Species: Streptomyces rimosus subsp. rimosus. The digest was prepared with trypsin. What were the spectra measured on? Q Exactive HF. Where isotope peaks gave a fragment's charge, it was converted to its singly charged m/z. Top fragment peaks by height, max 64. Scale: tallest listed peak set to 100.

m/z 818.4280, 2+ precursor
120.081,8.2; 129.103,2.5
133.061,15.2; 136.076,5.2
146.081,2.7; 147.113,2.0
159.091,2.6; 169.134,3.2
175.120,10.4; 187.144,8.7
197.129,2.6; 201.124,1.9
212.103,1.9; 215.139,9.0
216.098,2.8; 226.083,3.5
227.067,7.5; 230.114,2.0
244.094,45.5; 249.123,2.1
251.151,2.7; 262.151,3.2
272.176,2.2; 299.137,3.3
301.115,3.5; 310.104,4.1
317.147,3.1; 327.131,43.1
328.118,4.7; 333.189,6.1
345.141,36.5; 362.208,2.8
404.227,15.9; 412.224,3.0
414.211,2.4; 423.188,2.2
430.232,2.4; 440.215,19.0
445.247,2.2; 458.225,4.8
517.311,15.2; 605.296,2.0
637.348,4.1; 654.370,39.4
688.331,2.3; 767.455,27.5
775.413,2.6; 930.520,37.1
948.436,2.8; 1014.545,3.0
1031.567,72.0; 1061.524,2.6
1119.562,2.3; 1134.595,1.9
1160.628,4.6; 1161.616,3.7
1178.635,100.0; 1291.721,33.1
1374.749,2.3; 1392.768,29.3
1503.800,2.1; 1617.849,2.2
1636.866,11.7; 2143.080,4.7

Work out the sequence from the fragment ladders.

The precursor's neutral mass is 1634.841 Da, given m/z 818.4280 and charge 2+.

Here is the y series, read from the C-terminus and starting from water plus a proton (19.018):
y1 175.120: +156.102 = R
y2 262.151: +87.031 = S
y3 333.189: +71.038 = A
y4 404.227: +71.038 = A
y5 517.311: +113.084 = L/I
y6 654.370: +137.059 = H
y7 767.455: +113.085 = L/I
y8 930.520: +163.065 = Y
y9 1031.567: +101.047 = T
y10 1178.635: +147.068 = F
y11 1291.721: +113.086 = L/I
y12 1392.768: +101.047 = T
Last y ion to whole peptide (MH+): 243.08 = a gap, perhaps D + Q, or E + N

Start at 1.007 (a proton) and follow the b series from the N-terminus:
b2 244.094: +243.087 = a gap, perhaps D + Q, or E + N, or G + W
b3 345.141: +101.047 = T
b4 458.225: +113.084 = L/I
b5 605.296: +147.071 = F

Putting the steps together: [243.087 Da]TLFTYLHLAASR. This is not a full sequence. Each L may be isoleucine.

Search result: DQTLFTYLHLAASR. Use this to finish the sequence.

Gap 243.087 -> DQ (243.086)
Whole peptide: calculated 1634.842 Da, measured 1634.841.

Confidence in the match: very strong, 99%
Fragment ions: y10 1178.635 | y9 1031.567 | b2 244.094 | b3-H2O 327.131 | y6 654.370 | y8 930.520 | b3 345.141 | y11 1291.721 | y12 1392.768 | y7 767.455 | b4-H2O 440.215 | y4 404.227 | y5 517.311 | y1 175.120 | internal-TL 215.139 | internal-TL-CO 187.144 | immonium F 120.081 | b2-NH3 227.067 | y3 333.189 | immonium Y 136.076 | b4 458.225 | b3-NH3 328.118 | y10-H2O 1160.628 | y6-NH3 637.348 | y10-NH3 1161.616 | b2-H2O 226.083 | y2 262.151 | a3 317.147 | y9-NH3 1014.545 | a2 216.098 | internal-TLF 362.208 | internal-LH 251.151 | internal-TL-H2O 197.129 | a4 430.232 | b6-H2O 688.331 | y12-H2O 1374.749 | internal-FT 249.123 | y13-NH3 1503.800 | b5 605.296 | internal-QT 230.114 | internal-QT-H2O 212.103